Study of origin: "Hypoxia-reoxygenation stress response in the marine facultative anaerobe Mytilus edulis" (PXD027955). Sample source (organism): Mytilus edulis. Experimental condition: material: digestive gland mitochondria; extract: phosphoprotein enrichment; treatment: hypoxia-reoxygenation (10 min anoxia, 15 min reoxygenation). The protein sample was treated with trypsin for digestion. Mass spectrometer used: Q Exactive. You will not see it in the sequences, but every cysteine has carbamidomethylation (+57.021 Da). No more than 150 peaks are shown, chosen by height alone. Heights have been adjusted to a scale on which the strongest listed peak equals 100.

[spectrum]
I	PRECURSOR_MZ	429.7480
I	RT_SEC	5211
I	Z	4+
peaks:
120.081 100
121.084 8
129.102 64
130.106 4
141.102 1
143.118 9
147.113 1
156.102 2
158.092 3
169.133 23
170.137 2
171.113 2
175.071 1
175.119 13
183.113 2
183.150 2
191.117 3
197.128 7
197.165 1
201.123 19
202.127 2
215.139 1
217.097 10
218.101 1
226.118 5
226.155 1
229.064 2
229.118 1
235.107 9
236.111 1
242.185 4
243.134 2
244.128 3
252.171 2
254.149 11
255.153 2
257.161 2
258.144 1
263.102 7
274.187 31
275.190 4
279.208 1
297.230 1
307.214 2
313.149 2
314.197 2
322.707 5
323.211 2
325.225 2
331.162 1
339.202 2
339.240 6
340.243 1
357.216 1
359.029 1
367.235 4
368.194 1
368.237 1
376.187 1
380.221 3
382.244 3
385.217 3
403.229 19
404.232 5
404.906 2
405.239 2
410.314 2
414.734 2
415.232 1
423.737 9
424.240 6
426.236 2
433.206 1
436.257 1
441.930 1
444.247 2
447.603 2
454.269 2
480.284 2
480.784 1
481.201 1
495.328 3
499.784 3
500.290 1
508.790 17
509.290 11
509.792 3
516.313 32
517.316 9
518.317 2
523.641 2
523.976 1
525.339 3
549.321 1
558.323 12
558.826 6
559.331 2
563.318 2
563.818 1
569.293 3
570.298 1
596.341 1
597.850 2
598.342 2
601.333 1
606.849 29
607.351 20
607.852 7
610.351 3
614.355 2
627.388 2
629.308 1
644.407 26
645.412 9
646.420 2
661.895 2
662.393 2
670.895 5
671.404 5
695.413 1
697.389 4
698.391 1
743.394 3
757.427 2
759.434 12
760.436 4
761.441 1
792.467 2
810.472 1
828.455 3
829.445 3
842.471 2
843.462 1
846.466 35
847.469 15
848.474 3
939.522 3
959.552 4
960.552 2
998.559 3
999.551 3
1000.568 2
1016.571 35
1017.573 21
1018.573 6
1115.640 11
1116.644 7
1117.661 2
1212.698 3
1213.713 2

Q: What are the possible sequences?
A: FDIKPVGLSDKLEVR
Est. probability: 99%

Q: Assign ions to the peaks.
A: immonium F (120.081) | immonium F M+1 (121.084) | internal GL-CO (143.118) | y1-NH3 (158.092) | internal PV-CO (169.133) | internal PV-CO M+1 (170.137) | internal GL (171.113) | y1 (175.119) | internal LS-H2O (183.113) | internal PV (197.128) | internal LS (201.123) | internal LS M+1 (202.127) | internal LE-CO (215.139) | internal KP (226.155) | internal DI (229.118) | a2 (235.107) | a2 M+1 (236.111) | internal IK (242.185) | internal LE (243.134) | b4-NH3^2+ (244.128) | internal PVG (254.149) | internal PVG M+1 (255.153) | y2-NH3 (257.161) | internal GLS (258.144) | b2 (263.102) | y2 (274.187) | y2 M+1 (275.190) | internal SDK-H2O (313.149) | y5-NH3^2+ (314.197) | y5^2+ (322.707) | y5^2+ M+1 (323.211) | internal KPV (325.225) | internal SDK (331.162) | internal IKP (339.240) | internal IKP M+1 (340.243) | internal DIK (357.216) | internal PVGL (367.235) | internal PVGL M+1 (368.237) | b3 (376.187) | y6^2+ (380.221) | internal KPVG (382.244) | y3-H2O (385.217) | y3 (403.229) | y3 M+1 (404.232) | y11^3+ (404.906) | y11^3+ M+1 (405.239) | y7-H2O^2+ (414.734) | y7-H2O^2+ M+1 (415.232) | y7^2+ (423.737) | y7^2+ M+1 (424.240) | internal LSDK (444.247) | y12^3+ (447.603) | y8^2+ (480.284) | y8^2+ M+1 (480.784) | y9-H2O^2+ (499.784) | y9-H2O^2+ M+1 (500.290) | y9^2+ (508.790) | y9^2+ M+1 (509.290) | y9^2+ M+2 (509.792) | y4 (516.313) | y4 M+1 (517.316) | y4 M+2 (518.317) | y14^3+ (523.641) | y14^3+ M+1 (523.976) | y10-H2O^2+ (549.321) | y10^2+ (558.323) | y10^2+ M+1 (558.826) | y10^2+ M+2 (559.331) | internal PVGLSD (569.293) | internal PVGLSD M+1 (570.298) | y11-H2O^2+ (597.850) | y11-NH3^2+ (598.342) | b5 (601.333) | y11^2+ (606.849) | y11^2+ M+1 (607.351) | y11^2+ M+2 (607.852) | y5 (644.407) | y5 M+1 (645.412) | y5 M+2 (646.420) | y12-H2O^2+ (661.895) | y12-H2O^2+ M+1 (662.393) | y12^2+ (670.895) | b7 (757.427) | y6 (759.434) | y6 M+1 (760.436) | y6 M+2 (761.441) | y7-H2O (828.455) | y7-NH3 (829.445) | y7 (846.466) | y7 M+1 (847.469) | y7 M+2 (848.474) | b9-H2O (939.522) | y8 (959.552) | y8 M+1 (960.552) | y9-H2O (998.559) | y9-NH3 (999.551) | y9 (1016.571) | y9 M+1 (1017.573) | y9 M+2 (1018.573) | y10 (1115.640) | y10 M+1 (1116.644) | y11 (1212.698)

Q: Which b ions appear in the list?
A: b2, b3, b5 and b7.

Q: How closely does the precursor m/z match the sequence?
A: Against the calculated m/z of 429.7477, the error is +0.7 ppm.

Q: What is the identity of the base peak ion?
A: The ion observed at m/z 120.081 is immonium F. It represents the immonium ion of phenylalanine.

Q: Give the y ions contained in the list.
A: y1, y2, y3, y4, y5, y6, y7, y8, y9, y10, y11, y12 and y14.